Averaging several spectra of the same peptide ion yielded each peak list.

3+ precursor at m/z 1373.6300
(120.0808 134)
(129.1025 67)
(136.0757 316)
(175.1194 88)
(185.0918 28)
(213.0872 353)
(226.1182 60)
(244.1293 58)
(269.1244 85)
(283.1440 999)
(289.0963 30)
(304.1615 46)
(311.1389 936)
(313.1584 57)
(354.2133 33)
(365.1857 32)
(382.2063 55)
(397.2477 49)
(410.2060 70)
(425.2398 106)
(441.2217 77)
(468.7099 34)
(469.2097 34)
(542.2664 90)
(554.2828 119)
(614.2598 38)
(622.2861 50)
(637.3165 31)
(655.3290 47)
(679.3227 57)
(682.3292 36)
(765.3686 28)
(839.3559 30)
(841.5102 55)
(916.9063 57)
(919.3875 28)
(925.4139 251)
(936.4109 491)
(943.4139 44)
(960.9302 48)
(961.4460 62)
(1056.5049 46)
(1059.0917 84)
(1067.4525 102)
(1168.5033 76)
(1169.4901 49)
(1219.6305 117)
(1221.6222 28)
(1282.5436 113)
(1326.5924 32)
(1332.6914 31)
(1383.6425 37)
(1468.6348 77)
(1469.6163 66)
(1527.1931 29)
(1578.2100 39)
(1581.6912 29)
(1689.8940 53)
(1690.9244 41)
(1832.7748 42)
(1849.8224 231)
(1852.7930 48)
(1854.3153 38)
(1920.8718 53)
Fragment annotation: y1 175.1194 | y2 304.1615 | y3 441.2217 | y4 542.2664 | y5 679.3227 | y6 839.3559 | y7 936.4109 | y7^2+ 468.7099 | y8 1067.4525 | y9 1168.5033 | y10 1282.5436 | y11 1468.6348 | y12 1581.6912 | y24^2+ 1383.6425 | b2 311.1389 | b3 410.2060 | b5 622.2861 | y7-NH3 919.3875 | y15-H2O 1832.7748 | y15-H2O^2+ 916.9063 | a2 283.1440 | a3 382.2063 | int. PD-CO 185.0918 | int. PD 213.0872 | int. APG 226.1182 | int. PDVL 425.2398 | int. PDVLE 554.2828 | int. PDVLET 655.3290 | imm F 120.0808 | imm Y 136.0757 | y7^2+ isotope 469.2097 | y9 isotope 1169.4901 | y11 isotope 1469.6163
Sequences that fit:
1. YFVPDVLETC(+57.02)Q(+0.98)LSMGLTELAPGN(+0.98)LWNTMPC(+57.02)HTHER: 0.95
Modified residues: carbamidomethylation on C10, deamidation on Q11, deamidation on N23 and carbamidomethylation on C30; Molecular formula: C180H272N46O57S4; Intensity explained: 72%; Protein match: 4-deoxy-L-threo-5-hexosulose-uronate ketol-isomerase (kduI, Q46938); Protein's organism: Escherichia coli; Order taken from the database: Y1-F2, P4-D5, V6-Q11, L12-N23

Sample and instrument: Sample organism: Escherichia coli. Spectra were acquired by HCD fragmentation.